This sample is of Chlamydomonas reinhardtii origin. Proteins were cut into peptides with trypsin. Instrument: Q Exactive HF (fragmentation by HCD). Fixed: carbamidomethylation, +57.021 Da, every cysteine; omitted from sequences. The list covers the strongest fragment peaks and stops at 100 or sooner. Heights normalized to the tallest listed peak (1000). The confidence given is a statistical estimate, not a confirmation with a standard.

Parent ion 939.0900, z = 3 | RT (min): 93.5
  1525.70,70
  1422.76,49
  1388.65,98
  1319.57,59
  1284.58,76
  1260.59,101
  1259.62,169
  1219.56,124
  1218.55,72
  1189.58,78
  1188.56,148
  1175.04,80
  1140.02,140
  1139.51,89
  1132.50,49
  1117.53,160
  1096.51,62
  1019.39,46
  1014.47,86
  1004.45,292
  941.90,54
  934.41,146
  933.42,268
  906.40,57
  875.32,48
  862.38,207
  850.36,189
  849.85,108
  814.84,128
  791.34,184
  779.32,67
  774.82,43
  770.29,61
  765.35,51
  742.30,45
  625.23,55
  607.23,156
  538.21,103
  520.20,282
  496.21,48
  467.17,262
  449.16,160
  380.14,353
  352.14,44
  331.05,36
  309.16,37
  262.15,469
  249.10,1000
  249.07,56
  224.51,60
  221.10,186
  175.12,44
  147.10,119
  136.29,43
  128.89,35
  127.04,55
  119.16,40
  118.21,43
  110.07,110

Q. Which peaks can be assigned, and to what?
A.
mz,ion
175.12,y1
262.15,y2
791.34,y7
862.38,y8
933.42,y9
1004.45,y10
1117.53,y11
1188.56,y12
1259.62,y13
1388.65,y14
1525.70,y15
1014.47,y21^2
1139.51,y23^2
1175.04,y24^2
1218.55,y25^2
249.10,b2
380.14,b3
467.17,b4
538.21,b5
625.23,b6
875.32,b8
1019.39,b10
849.85,b17^2
906.40,b18^2
449.16,b4-H2O
520.20,b5-H2O
607.23,b6-H2O
770.29,b7-H2O
221.10,a2
352.14,a3
110.07,imm H
850.36,b17^2+i
1140.02,y23^2+i

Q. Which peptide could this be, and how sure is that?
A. (-17.03)-QHMSASYSSGLASHEAALAAAGGHYDSR
Estimated confidence: very high

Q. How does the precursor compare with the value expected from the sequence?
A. Calculated m/z: 939.0878; error: +2.3 ppm.

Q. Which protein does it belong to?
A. Uncharacterized protein (CHLRE_12g531800v5, A8IVW2), residues 409 to 436.